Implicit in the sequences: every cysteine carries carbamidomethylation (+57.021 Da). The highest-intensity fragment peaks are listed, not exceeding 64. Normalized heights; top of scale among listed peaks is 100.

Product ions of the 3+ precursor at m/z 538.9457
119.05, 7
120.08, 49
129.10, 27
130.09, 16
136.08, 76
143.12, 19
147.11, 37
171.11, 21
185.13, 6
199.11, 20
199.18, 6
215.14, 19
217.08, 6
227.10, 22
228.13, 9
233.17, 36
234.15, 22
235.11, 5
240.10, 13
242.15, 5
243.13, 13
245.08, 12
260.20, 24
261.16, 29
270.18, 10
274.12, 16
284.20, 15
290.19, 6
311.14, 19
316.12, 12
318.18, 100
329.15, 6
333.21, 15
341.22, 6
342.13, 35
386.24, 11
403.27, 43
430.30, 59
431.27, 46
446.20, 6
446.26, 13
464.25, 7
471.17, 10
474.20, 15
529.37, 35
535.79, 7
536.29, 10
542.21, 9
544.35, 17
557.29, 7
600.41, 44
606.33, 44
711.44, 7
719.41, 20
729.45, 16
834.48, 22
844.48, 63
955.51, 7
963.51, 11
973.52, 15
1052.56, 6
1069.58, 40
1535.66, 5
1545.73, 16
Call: EQAYIAGYLAAMVSK
Confidence: confident
Modified residues: none | Chemical formula: C73H115N17O22S | Monoisotopic mass: 1613.8123 Da | Intensity explained: 25% | Backbone bonds with an ion: 7 of 14 | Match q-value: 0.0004 | Measured neutral mass: 1613.815 Da | Residues the ladder does not order: E1-A3, Y4-Y8
Identified fragments:
119.05, 7 ?
120.08, 49 ?
129.10, 27 y1-18
130.09, 16 y1-17
136.08, 76 Y immonium
143.12, 19 ?
147.11, 37 y1
171.11, 21 ?
185.13, 6 ?
199.11, 20 ?
199.18, 6 ?
215.14, 19 ?
217.08, 6 ?
227.10, 22 ?
228.13, 9 ?
233.17, 36 ?
234.15, 22 y2
235.11, 5 ?
240.10, 13 b2-18
242.15, 5 internal IAG
243.13, 13 ?
245.08, 12 ?
260.20, 24 ?
261.16, 29 ?
270.18, 10 ?
274.12, 16 internal AAM
284.20, 15 ?
290.19, 6 ?
311.14, 19 b3-18
316.12, 12 ?
318.18, 100 ?
329.15, 6 b3
333.21, 15 y3
341.22, 6 ?
342.13, 35 ?
386.24, 11 ?
403.27, 43 ?
430.30, 59 ?
431.27, 46 ?
446.20, 6 ?
446.26, 13 ?
464.25, 7 y4
471.17, 10 ?
474.20, 15 b4-18
529.37, 35 ?
535.79, 7 ?
536.29, 10 ?
542.21, 9 ?
544.35, 17 ?
557.29, 7 ?
600.41, 44 ?
606.33, 44 y6
711.44, 7 ?
719.41, 20 y7
729.45, 16 ?
834.48, 22 ?
844.48, 63 ?
955.51, 7 ?
963.51, 11 ?
973.52, 15 ?
1052.56, 6 ?
1069.58, 40 ?
1535.66, 5 ?
1545.73, 16 ?
Likely interfering peptide: IFGILPEDEAVGLIK/3 at m/z 538.64, with y2 260.20; b2 261.16; b3 318.18; y4 430.30; b4 431.27; y5 529.37; b5 544.35; y6 600.41; y7 729.45; y8 844.48; y9 973.52

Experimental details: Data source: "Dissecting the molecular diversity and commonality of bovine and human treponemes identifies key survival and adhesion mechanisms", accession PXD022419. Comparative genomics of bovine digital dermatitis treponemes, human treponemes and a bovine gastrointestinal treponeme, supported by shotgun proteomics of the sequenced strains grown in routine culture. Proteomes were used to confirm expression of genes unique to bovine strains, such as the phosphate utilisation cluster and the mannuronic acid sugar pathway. Protease: trypsin. The data come from Q Exactive.